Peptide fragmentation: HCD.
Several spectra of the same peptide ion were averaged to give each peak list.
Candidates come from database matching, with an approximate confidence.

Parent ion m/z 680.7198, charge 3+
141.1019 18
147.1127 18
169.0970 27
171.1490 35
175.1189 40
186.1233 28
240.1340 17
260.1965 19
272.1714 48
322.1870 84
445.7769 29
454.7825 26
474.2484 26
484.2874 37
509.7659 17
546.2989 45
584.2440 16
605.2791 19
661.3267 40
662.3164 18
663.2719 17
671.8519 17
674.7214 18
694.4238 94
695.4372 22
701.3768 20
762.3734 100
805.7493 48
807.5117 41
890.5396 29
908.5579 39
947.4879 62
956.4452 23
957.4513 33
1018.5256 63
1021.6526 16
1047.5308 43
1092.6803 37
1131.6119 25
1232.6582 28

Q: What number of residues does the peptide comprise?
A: Number of residues: 18.

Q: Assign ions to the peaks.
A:
mz,ion
175.1189,y1
546.2989,y5
661.3267,y6
762.3734,y7
484.2874,b4
694.4238,b6
807.5117,b7
908.5579,b8
454.7825,b8++
1092.6803,b10
890.5396,b8-H2O
445.7769,b8-H2O++
674.7214,precursor-H2O+++
695.4372,b6 isotope

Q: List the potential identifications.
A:
  RVVEPLITLAK(cm)TDSVANR [confident, 99%]

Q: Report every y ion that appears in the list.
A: y1, y5, y6 and y7.